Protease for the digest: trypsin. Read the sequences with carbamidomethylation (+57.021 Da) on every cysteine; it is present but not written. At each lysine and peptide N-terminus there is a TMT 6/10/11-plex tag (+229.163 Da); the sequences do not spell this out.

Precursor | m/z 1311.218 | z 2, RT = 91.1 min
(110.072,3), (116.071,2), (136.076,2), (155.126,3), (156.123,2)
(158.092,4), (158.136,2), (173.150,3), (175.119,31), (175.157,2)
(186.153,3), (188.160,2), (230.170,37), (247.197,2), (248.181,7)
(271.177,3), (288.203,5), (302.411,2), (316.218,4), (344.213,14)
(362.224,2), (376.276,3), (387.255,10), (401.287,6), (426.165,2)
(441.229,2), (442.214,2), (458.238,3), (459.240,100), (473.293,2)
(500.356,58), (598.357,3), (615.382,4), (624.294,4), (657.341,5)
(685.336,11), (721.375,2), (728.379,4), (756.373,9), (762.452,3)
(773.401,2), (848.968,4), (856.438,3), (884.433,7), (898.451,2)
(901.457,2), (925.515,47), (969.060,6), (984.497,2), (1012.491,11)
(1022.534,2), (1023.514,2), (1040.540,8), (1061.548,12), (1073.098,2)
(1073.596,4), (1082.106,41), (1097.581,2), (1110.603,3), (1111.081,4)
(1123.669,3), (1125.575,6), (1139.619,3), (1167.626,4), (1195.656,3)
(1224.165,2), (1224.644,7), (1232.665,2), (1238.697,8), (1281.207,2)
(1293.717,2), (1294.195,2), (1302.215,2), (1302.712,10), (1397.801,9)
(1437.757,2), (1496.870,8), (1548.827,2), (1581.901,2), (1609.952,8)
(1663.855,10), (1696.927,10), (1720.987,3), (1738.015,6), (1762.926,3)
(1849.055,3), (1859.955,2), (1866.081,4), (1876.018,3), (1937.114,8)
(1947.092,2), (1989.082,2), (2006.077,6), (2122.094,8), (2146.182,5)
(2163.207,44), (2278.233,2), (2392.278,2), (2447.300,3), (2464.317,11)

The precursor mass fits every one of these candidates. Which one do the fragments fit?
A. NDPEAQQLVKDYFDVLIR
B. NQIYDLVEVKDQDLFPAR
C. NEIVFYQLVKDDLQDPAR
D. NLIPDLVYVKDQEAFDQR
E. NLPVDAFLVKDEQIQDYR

A, peptide NDPEAQQLVKDYFDVLIR. The b and y ion matches total 35 for A, 6 for B, 7 for C, 6 for D and 6 for E.

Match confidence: very high, 99%
Interpreted peaks: 136.076 = Y immonium; 158.092 = y1-NH3; 175.119 = y1; 230.170 = tag ion; 271.177 = y2-NH3; 288.203 = y2; 316.218 = a1; 344.213 = b1; 401.287 = y3; 426.165 = int. DYF; 441.229 = b2-H2O; 442.214 = b2-NH3; 459.240 = b2; 473.293 = int. KD; 500.356 = y4; 598.357 = y5-NH3; 615.382 = y5; 657.341 = a4; 685.336 = b4; 728.379 = a5; 756.373 = b5; 762.452 = y6; 848.968 = b11++; 856.438 = a6; 884.433 = b6; 925.515 = y7; 969.060 = y14++; 984.497 = a7; 1012.491 = b7; 1022.534 = y8-H2O; 1023.514 = y8-NH3; 1040.540 = y8; 1061.548 = b14++; 1073.098 = y16-H2O++; 1073.596 = y16-NH3++; 1082.106 = y16++; 1097.581 = a8; 1111.081 = b15++; 1125.575 = b8; 1139.619 = y17++; 1167.626 = b16++; 1224.165 = b17++; 1224.644 = b9; 1302.215 = precursor-H2O++; 1302.712 = precursor-NH3++; 1397.801 = y9; 1496.870 = y10; 1581.901 = b10; 1609.952 = y11; 1696.927 = b11; 1720.987 = y12-NH3; 1738.015 = y12; 1849.055 = y13-NH3; 1866.081 = y13; 1937.114 = y14; 2122.094 = b14; 2146.182 = y16-NH3; 2163.207 = y16; 2278.233 = y17